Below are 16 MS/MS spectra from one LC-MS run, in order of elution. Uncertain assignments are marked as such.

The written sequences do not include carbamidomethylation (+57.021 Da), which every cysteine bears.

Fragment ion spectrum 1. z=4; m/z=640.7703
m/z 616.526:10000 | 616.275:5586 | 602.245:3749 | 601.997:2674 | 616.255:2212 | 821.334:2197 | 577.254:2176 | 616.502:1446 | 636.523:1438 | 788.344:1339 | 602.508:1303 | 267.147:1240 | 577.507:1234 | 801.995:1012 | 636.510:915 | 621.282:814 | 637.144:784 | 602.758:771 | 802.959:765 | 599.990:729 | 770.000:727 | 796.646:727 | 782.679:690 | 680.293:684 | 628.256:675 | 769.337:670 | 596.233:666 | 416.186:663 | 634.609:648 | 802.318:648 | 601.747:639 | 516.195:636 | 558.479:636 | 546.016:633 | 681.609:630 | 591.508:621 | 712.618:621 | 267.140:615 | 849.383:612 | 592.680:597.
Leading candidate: VGPGNHGTEGSGGERHS[Phospho]DTDSDRR
Confidence: 0.20
Not ruled out: VGPGNHGTEGS[Phospho]GGERHSDTDSDRR 0.20; VGPGNHGTEGSGGERHSDTDS[Phospho]DRR 0.05; VGPGNHGTEGSGGERHSDT[Phospho]DSDRR 0.05
Explained peaks for the leading candidate:
ion	m/z
y4++	267.14
y8++	516.20
y19+++	712.62
y22+++	802.00
y22++++	601.75
b9	849.38
b9-H2O++	416.19
precursor-H3PO4++++	616.28
precursor-NH3++++	636.51
precursor-H3PO4++++ M+1	616.53

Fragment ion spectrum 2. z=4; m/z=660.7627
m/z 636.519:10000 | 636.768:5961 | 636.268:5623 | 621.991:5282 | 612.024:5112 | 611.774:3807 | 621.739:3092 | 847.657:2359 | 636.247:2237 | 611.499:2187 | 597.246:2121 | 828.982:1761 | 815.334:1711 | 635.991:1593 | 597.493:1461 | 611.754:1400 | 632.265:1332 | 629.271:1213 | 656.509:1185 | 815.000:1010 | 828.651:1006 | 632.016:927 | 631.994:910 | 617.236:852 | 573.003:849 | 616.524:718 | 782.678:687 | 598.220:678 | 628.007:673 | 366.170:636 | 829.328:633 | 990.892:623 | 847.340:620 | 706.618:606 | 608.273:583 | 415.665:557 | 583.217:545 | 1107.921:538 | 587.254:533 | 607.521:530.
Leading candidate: VGPGNHGTEGS[Phospho]GGERHSDTDS[Phospho]DRR
Confidence: 0.20
Not ruled out: VGPGNHGTEGSGGERHS[Phospho]DTDS[Phospho]DRR 0.10; VGPGNHGTEGS[Phospho]GGERHSDT[Phospho]DSDRR 0.10; VGPGNHGTEGS[Phospho]GGERHS[Phospho]DTDSDRR 0.10
Explained peaks for the leading candidate:
ion	m/z
y6	829.33
y22+++	828.65
y22++++	621.74
y23+++	847.66
y23++++	635.99
y6-H3PO4++	366.17
y15-H3PO4++	847.34
y18-H3PO4++	990.89
precursor-H3PO4++++	636.27
precursor-NH3++++	656.51
y22++++ M+1	621.99
y23++++ M+1	636.25
precursor-H3PO4++++ M+1	636.52
precursor-H3PO4++++ M+2	636.77
y22+++ M+1	828.98

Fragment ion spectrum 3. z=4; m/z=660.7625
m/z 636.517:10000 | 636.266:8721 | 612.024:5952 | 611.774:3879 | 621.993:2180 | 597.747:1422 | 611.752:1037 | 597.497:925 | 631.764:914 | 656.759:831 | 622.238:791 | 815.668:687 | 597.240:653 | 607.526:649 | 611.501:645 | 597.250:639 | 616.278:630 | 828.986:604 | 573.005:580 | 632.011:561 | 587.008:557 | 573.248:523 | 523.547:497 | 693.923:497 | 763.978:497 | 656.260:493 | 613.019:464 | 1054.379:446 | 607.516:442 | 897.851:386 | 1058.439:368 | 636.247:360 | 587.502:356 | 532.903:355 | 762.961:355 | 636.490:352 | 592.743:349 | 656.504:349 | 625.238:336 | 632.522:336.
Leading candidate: VGPGNHGTEGS[Phospho]GGERHS[Phospho]DTDSDRR
Confidence: 0.10
Not ruled out: VGPGNHGT[Phospho]EGSGGERHS[Phospho]DTDSDRR 0.10; VGPGNHGTEGS[Phospho]GGERHSDTDS[Phospho]DRR 0.05; VGPGNHGT[Phospho]EGSGGERHSDTDS[Phospho]DRR 0.05
Explained peaks for the leading candidate:
ion	m/z
b20++	1054.38
precursor-H3PO4++++	636.27
precursor-H2O++++	656.26
precursor-NH3++++	656.50
precursor-H3PO4++++ M+1	636.52
precursor-NH3++++ M+1	656.76

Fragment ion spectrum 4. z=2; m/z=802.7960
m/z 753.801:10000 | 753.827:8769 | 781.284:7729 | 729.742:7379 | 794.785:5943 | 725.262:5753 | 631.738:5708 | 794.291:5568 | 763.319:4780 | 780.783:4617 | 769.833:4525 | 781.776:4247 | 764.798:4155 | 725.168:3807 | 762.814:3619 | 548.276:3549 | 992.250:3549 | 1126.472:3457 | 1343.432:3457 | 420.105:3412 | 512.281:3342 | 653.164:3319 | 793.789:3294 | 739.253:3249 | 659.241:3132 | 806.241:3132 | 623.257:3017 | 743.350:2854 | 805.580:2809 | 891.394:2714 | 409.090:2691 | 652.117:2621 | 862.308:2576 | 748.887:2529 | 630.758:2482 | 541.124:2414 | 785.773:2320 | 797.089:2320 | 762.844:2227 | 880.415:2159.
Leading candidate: TY[Phospho]HY[Phospho]HCALHDK
Confidence: 0.75
Not ruled out: T[Phospho]YHY[Phospho]HCALHDK 0.25
Explained peaks for the leading candidate:
ion	m/z
y4	512.28
y6	743.35
y7	880.42
y9++	630.76
b4	725.17
b9	1343.43
b10++	729.74
precursor-H3PO4++	753.80
precursor-H2O++	793.79
precursor-NH3++	794.29
int(Y[Phospho]HC)	541.12

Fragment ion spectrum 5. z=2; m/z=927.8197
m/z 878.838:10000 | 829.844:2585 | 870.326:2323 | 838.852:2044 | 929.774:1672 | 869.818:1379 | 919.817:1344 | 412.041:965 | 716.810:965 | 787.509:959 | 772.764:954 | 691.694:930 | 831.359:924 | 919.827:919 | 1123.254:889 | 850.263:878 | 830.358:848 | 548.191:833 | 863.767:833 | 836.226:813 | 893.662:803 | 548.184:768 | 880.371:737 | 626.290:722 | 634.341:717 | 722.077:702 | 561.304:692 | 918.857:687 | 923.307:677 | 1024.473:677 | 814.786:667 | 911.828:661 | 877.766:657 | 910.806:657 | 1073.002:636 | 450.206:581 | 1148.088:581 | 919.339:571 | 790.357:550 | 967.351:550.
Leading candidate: NQGGY[Phospho]GGSSSSS[Phospho]SYGSGR
Confidence: 0.10
Not ruled out: NQGGY[Phospho]GGSSS[Phospho]SSSYGSGR 0.05; NQGGY[Phospho]GGSSSS[Phospho]SSYGSGR 0.05; NQGGYGGS[Phospho]SSSS[Phospho]SYGSGR 0.05
Explained peaks for the leading candidate:
ion	m/z
y6	626.29
y9	967.35
precursor-H3PO4++	878.84

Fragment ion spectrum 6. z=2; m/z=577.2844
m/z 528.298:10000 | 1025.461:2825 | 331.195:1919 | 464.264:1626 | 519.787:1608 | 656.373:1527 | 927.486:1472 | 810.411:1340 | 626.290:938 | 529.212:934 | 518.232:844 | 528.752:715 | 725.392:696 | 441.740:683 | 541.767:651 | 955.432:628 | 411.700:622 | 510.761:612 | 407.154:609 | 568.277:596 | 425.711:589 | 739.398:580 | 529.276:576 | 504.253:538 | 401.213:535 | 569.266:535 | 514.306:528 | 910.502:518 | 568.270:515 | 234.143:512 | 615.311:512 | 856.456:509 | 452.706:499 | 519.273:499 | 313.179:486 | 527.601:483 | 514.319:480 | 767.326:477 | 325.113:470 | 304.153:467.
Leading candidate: AGGSAALSPS[Phospho]KK
Confidence: 0.55
Not ruled out: AGGSAALS[Phospho]PSKK 0.35
Explained peaks for the leading candidate:
ion	m/z
y5	626.29
y7	810.41
y11++	541.77
b8	615.31
y10-H3PO4++	464.26
y10-H2O++	504.25
precursor-H3PO4++	528.30
precursor-H2O++	568.28

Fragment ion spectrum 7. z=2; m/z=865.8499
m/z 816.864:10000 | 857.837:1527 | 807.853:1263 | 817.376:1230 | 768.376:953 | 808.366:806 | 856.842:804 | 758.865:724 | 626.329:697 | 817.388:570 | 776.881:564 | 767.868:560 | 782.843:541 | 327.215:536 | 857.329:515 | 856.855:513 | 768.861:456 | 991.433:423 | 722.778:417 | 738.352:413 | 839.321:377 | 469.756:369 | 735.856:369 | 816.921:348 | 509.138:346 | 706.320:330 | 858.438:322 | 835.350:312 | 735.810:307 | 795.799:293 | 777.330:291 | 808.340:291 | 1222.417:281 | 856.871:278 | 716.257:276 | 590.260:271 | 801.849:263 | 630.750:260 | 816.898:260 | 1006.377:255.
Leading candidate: RGLNSQS[Phospho]S[Phospho]DDHLNK
Confidence: 0.20
Not ruled out: RGLNS[Phospho]QS[Phospho]SDDHLNK 0.20; RGLNS[Phospho]QSS[Phospho]DDHLNK 0.20
Explained peaks for the leading candidate:
ion	m/z
y5	626.33
b3	327.22
precursor-H3PO4++	816.86
precursor-H2O++	856.84
precursor-NH3++	857.33

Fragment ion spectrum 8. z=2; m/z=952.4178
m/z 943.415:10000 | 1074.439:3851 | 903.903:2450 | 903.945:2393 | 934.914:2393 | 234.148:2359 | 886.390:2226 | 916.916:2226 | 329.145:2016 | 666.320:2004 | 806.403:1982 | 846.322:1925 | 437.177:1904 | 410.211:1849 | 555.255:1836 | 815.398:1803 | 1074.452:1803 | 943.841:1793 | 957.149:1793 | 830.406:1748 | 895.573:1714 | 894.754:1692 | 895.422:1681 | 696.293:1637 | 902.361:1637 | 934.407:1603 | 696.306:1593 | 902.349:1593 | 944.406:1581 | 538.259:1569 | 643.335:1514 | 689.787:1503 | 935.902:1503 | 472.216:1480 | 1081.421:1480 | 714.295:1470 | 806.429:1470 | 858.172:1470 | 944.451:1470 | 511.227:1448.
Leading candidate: QNQTTSAVST[Phospho]PASSETSK
Confidence: 0.55
Not ruled out: QNQTTSAVS[Phospho]TPASSETSK 0.25
Explained peaks for the leading candidate:
ion	m/z
y2	234.15
y8	806.40
y10	1074.44
b4	472.22
b8	830.41
y11-H3PO4++	538.26
b5-H2O	555.26
b7-NH3	714.30
b10-NH3	1081.42
precursor-H2O++	943.42

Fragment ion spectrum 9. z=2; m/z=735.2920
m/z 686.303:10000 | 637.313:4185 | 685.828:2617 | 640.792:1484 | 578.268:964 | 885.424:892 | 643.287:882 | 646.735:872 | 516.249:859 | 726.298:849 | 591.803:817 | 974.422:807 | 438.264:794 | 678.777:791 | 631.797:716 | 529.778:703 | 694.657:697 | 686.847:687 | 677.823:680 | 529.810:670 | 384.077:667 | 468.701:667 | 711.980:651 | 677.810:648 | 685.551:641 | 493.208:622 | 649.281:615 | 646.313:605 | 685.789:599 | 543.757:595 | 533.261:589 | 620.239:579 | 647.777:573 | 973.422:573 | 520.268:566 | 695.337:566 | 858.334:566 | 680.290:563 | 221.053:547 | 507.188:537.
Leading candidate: SES[Phospho]LSNCS[Phospho]IGKK
Confidence: 0.45
Not ruled out: SES[Phospho]LS[Phospho]NCSIGKK 0.20; S[Phospho]ESLSNCS[Phospho]IGKK 0.15; S[Phospho]ESLS[Phospho]NCSIGKK 0.10
Explained peaks for the leading candidate:
ion	m/z
y8	973.42
y9++	543.76
b3	384.08
y10-H3PO4++	578.27
precursor-H3PO4++	686.30
precursor-H2O++	726.30

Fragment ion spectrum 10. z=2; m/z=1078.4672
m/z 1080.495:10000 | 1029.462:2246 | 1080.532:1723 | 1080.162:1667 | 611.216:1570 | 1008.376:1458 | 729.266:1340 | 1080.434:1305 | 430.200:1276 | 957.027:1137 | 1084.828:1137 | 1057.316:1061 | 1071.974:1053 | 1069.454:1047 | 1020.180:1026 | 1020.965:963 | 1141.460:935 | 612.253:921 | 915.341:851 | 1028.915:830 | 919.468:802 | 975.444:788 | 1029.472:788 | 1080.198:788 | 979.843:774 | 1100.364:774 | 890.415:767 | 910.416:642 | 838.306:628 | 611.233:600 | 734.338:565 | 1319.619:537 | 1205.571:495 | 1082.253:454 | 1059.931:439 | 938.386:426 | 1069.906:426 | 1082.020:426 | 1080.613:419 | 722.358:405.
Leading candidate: TGRDT[Phospho]PENGETAIGAENSEK
Confidence: 0.85
Not ruled out: T[Phospho]GRDTPENGETAIGAENSEK 0.05
Explained peaks for the leading candidate:
ion	m/z
y7	734.34
y12	1205.57
y13	1319.62
b4	430.20
b5	611.22
b9	1008.38
b9-H3PO4	910.42
b11-NH3++	611.23
precursor-H3PO4++	1029.47
precursor-H2O++	1069.45

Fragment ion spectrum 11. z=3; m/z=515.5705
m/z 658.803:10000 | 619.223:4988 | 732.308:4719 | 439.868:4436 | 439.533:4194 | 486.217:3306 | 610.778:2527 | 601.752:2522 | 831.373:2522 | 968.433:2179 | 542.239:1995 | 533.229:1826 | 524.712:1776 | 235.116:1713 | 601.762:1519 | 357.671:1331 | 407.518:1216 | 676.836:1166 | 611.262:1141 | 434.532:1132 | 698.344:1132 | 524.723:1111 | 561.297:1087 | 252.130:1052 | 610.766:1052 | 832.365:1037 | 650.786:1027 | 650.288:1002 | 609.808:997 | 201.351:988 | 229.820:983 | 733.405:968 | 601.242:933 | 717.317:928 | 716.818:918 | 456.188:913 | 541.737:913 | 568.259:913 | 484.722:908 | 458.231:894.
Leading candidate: LDPHNHVLY[Phospho]SNR
Confidence: 0.98
Not ruled out: none found
Explained peaks:
ion	m/z
y4	619.22
y5	732.31
y6	831.37
y7	968.43
y7++	484.72
y8++	541.74
y10++	658.80
y10+++	439.53
b6++	357.67
y8-NH3++	533.23
y9-NH3++	601.76
y10-NH3++	650.29
int(VLY[Phospho])	456.19
int(PHNH)	486.22
y10+++ M+1	439.87
y10-NH3++ M+1	650.79

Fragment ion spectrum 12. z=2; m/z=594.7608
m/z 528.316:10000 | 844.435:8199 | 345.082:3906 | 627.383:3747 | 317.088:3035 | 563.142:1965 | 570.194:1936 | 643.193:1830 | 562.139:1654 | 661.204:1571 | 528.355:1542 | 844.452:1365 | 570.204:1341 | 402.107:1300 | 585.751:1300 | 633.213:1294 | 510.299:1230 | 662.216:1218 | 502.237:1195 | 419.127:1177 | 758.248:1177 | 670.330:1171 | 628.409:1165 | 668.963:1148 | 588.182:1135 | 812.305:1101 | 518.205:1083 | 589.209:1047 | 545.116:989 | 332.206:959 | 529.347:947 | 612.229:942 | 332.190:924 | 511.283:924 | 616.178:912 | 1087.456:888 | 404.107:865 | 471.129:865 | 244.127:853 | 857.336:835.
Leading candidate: TY[Phospho]GCVPVANK
Confidence: 0.99
Not ruled out: none found
Explained peaks:
ion	m/z
y3	332.19
y5	528.32
y6	627.38
y8	844.44
y9	1087.46
b2	345.08
b3	402.11
b4	562.14
b5	661.20
b6	758.25
b7	857.34
y2-NH3	244.13
y5-NH3	511.28
b5-H2O	643.19
a2	317.09
a5	633.21
precursor-H2O++	585.75

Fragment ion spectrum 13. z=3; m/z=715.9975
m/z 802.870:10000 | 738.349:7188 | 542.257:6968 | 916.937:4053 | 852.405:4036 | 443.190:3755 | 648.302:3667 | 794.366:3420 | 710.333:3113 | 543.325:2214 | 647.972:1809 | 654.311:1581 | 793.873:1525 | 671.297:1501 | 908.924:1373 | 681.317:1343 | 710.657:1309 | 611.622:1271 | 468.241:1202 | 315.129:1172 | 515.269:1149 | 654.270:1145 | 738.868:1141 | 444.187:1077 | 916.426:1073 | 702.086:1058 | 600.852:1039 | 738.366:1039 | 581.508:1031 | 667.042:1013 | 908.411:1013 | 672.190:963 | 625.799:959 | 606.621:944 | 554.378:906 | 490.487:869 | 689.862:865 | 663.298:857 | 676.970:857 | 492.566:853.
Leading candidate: DAQQVEPEGQEKPS[Phospho]PATVR
Confidence: 0.90
Not ruled out: none found
Explained peaks:
ion	m/z
y5	543.33
y6	710.33
y8++	468.24
y13++	738.35
y14++	802.87
y15++	852.41
y16++	916.43
b3	315.13
b4	443.19
b5	542.26
b6	671.30
y12-NH3++	681.32
y14-H2O++	793.87
y14-NH3++	794.37
b6-NH3	654.27

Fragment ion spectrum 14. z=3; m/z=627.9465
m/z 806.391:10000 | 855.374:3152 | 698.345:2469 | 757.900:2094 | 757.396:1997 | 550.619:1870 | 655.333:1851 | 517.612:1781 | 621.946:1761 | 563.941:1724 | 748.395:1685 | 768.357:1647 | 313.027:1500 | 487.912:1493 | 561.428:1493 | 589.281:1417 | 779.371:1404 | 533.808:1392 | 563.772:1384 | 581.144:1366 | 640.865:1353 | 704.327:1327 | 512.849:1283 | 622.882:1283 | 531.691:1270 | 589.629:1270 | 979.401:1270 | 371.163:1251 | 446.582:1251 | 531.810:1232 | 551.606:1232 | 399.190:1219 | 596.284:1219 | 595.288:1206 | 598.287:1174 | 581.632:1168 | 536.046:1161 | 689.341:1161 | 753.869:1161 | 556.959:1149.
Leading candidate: TASESISNLS[Phospho]EAGS[Phospho]IKK
Confidence: 0.60
Not ruled out: TASESIS[Phospho]NLSEAGS[Phospho]IKK 0.20; TASESIS[Phospho]NLS[Phospho]EAGSIKK 0.05
Explained peaks for the leading candidate:
ion	m/z
y8	979.40
y15++	855.37
b6	589.28
y11-H3PO4++	598.29
y13-H3PO4++	698.35
y15-H3PO4++	806.39
b4-H2O	371.16
precursor-H3PO4+++	595.29
precursor-H2O+++	621.95

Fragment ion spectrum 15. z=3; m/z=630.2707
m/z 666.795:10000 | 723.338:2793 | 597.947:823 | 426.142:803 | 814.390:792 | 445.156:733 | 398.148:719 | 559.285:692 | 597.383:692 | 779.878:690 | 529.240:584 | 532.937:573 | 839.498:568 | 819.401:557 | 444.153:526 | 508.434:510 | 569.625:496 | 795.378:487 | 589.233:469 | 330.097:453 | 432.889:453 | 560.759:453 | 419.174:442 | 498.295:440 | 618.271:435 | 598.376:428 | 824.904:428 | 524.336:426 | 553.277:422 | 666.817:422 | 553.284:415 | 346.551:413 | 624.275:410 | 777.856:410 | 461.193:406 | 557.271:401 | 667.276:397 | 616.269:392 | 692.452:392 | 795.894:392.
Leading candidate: Y[Phospho]SLIPDEEEEKEEAK
Confidence: 0.90
Not ruled out: none found
Explained peaks:
ion	m/z
y9++	560.76
y10++	618.27
y11++	666.80
y12++	723.34
y13++	779.88
b3	444.15
y14-H2O++	814.39
b3-H2O	426.14
precursor-H2O+++	624.28

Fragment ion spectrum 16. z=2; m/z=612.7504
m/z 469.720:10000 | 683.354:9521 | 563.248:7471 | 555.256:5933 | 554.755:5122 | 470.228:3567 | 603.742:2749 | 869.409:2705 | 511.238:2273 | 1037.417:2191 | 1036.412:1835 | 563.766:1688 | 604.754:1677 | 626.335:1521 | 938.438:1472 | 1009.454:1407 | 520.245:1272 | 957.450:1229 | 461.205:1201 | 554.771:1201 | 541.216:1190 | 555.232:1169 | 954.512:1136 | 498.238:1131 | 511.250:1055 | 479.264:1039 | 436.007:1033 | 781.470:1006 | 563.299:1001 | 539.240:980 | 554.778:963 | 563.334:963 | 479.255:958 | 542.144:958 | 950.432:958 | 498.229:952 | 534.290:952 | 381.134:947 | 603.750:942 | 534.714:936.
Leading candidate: STS[Phospho]GEGFQFGK
Confidence: 0.99
Not ruled out: none found
Explained peaks:
ion	m/z
y4	479.26
y5	626.34
y6	683.35
y8	869.41
y9	1036.41
b5	542.14
y9-H3PO4	938.44
y9-H3PO4++	469.72
y10-H3PO4++	520.25
precursor-H3PO4++	563.77
precursor-H2O++	603.74
y9 M+1	1037.42

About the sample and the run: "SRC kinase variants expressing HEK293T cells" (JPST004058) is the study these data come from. organism=Homo sapiens. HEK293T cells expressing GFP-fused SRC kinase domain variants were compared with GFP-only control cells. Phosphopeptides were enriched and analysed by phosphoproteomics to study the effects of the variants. Sample details: strain: HEK293T; material: cell lysate; extract: TiO2 phosphopeptide enrichment. The protease here was trypsin.